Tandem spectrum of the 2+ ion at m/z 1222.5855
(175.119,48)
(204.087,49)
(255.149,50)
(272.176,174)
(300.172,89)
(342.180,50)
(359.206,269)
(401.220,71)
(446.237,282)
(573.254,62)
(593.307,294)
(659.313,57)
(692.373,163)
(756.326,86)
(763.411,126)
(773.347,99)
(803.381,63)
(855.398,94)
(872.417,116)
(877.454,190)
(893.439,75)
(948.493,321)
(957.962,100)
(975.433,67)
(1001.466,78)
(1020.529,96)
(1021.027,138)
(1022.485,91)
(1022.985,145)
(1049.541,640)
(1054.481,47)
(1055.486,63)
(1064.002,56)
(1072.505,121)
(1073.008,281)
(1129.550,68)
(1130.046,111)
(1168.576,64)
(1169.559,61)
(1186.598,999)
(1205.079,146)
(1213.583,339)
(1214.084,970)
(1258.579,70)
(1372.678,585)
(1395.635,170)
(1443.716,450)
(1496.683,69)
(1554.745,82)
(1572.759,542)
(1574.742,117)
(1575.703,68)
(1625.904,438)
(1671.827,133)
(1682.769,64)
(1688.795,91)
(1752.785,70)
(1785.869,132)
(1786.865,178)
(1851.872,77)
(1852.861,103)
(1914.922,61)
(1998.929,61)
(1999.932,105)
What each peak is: 175.119 y1, 272.176 a2, 300.172 b2, 342.180 y3-17, 359.206 y3, 401.220 b3, 446.237 y4, 593.307 y5, 692.373 y6, 756.326 b6-17, 763.411 y7, 773.347 b6, 855.398 b7-17, 872.417 b7, 877.454 y8, 893.439 y16^2, 948.493 y9, 957.962 y17^2, 1001.466 b8, 1022.485 y18^2, 1022.985 y18^2 M+1, 1049.541 y10, 1054.481 b9-18, 1064.002 y19-18^2, 1072.505 b9, 1073.008 y19^2, 1129.550 y20^2, 1130.046 y20^2 M+1, 1186.598 y11, 1213.583 precursor-18^2, 1214.084 precursor-17^2, 1258.579 b10, 1372.678 y12, 1395.635 b11, 1443.716 y13, 1496.683 b12, 1554.745 y14-18, 1572.759 y14, 1671.827 y15, 1785.869 y16, 1786.865 y16 M+1, 1851.872 b16, 1852.861 b16 M+1, 1914.922 y17, 1998.929 b17, 1999.932 b17 M+1
Candidate peptides: {"WLTEENVEAWHTANAVFSPSR": "99%"}
Precursor mass error: +0.3 ppm; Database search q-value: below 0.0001; From protein: Alpha-2-macroglobulin-P (A2m, Q6GQT1); Position in protein: 442-462; Taxon: Mus musculus

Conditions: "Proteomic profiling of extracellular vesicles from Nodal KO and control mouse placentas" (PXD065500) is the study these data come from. Biological source: Mus musculus. Sample conditions: material: placental extracellular vesicles; time: embryonic day 10.5; extract: size exclusion chromatography EVs, gel band. Protease: trypsin. Mass spectrometer: Orbitrap Fusion.